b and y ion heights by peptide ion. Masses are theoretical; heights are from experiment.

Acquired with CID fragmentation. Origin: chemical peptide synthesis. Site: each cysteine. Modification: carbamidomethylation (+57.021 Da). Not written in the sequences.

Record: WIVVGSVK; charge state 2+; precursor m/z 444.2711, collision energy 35
m/z=300.171 relInt=410 ann=b(2); m/z=333.213 relInt=10 ann=y(3); m/z=390.235 relInt=90 ann=y(4); m/z=399.239 relInt=120 ann=b(3);
m/z=489.303 relInt=170 ann=y(5); m/z=498.307 relInt=40 ann=b(4); m/z=588.372 relInt=999 ann=y(6); m/z=701.456 relInt=50 ann=y(7)

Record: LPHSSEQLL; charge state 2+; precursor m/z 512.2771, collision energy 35
m/z=245.186 relInt=120 ann=y(2); m/z=348.203 relInt=30 ann=b(3); m/z=373.245 relInt=20 ann=y(3); m/z=390.188 relInt=200 ann=b(7)^2;
m/z=446.730 relInt=999 ann=b(8)^2; m/z=455.735 relInt=10 ann=y(8)^2; m/z=502.287 relInt=30 ann=y(4); m/z=522.267 relInt=10 ann=b(5);
m/z=651.310 relInt=50 ann=b(6); m/z=676.351 relInt=10 ann=y(6); m/z=779.368 relInt=430 ann=b(7); m/z=892.452 relInt=300 ann=b(8)

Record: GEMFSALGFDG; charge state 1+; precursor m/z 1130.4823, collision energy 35
m/z=318.112 relInt=10 ann=b(3); m/z=395.156 relInt=20 ann=y(4); m/z=465.180 relInt=10 ann=b(4); m/z=508.240 relInt=90 ann=y(5);
m/z=579.277 relInt=60 ann=y(6); m/z=623.249 relInt=130 ann=b(6); m/z=666.309 relInt=60 ann=y(7); m/z=736.333 relInt=500 ann=b(7);
m/z=793.355 relInt=270 ann=b(8); m/z=813.378 relInt=90 ann=y(8); m/z=940.423 relInt=999 ann=b(9); m/z=944.418 relInt=70 ann=y(9);
m/z=1055.450 relInt=539 ann=b(10); m/z=1073.461 relInt=40 ann=y(10)

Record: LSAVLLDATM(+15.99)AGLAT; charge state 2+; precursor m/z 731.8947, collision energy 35
m/z=272.160 relInt=44 ann=b(3); m/z=304.187 relInt=22 ann=y(3); m/z=361.208 relInt=67 ann=y(4); m/z=371.229 relInt=133 ann=b(4);
m/z=432.245 relInt=89 ann=y(5); m/z=484.313 relInt=289 ann=b(5); m/z=579.281 relInt=311 ann=y(6); m/z=597.397 relInt=999 ann=b(6);
m/z=680.328 relInt=200 ann=y(7); m/z=712.424 relInt=444 ann=b(7); m/z=751.365 relInt=155 ann=y(8); m/z=783.461 relInt=266 ann=b(8);
m/z=866.392 relInt=932 ann=y(9); m/z=884.509 relInt=133 ann=b(9); m/z=979.477 relInt=178 ann=y(10); m/z=1031.544 relInt=400 ann=b(10);
m/z=1092.561 relInt=155 ann=y(11); m/z=1102.581 relInt=222 ann=b(11); m/z=1159.603 relInt=466 ann=b(12); m/z=1272.687 relInt=378 ann=b(13)

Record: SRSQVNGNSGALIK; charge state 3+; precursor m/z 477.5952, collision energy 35
m/z=147.113 relInt=38 ann=y(1); m/z=244.140 relInt=19 ann=b(2); m/z=260.197 relInt=38 ann=y(2); m/z=279.653 relInt=115 ann=b(5)^2;
m/z=336.675 relInt=135 ann=b(6)^2; m/z=351.711 relInt=96 ann=y(7)^2; m/z=365.186 relInt=58 ann=b(7)^2; m/z=373.281 relInt=38 ann=y(3);
m/z=380.222 relInt=38 ann=y(8)^2; m/z=422.207 relInt=58 ann=b(8)^2; m/z=437.243 relInt=173 ann=y(9)^2; m/z=444.318 relInt=38 ann=y(4);
m/z=459.231 relInt=173 ann=b(4); m/z=465.723 relInt=999 ann=b(9)^2; m/z=486.777 relInt=19 ann=y(10)^2; m/z=501.340 relInt=154 ann=y(5);
m/z=558.299 relInt=154 ann=b(5); m/z=586.294 relInt=77 ann=b(12)^2; m/z=588.372 relInt=230 ann=y(6); m/z=594.323 relInt=38 ann=y(12)^2;
m/z=642.836 relInt=58 ann=b(13)^2; m/z=672.342 relInt=58 ann=b(6); m/z=702.414 relInt=77 ann=y(7); m/z=759.436 relInt=115 ann=y(8);
m/z=873.479 relInt=77 ann=y(9)